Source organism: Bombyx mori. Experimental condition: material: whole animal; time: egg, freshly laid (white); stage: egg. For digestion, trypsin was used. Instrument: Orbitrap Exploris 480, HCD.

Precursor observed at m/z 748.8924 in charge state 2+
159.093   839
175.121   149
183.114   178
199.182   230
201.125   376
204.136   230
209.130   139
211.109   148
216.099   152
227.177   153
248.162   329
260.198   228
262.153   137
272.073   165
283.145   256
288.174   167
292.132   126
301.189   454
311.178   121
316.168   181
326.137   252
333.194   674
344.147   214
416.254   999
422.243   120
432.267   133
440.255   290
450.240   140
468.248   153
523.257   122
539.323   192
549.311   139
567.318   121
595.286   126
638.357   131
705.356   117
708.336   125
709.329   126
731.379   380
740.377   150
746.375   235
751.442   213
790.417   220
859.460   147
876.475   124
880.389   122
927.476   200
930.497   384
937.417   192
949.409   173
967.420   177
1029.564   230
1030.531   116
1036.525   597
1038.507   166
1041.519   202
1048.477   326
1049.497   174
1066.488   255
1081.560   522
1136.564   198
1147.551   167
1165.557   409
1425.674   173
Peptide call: DASPLHSSEVVDLK, probability 50%
Peak assignments:
260.20 → y2
708.34 → b7
740.38 → precursor-NH3^2+
876.48 → y8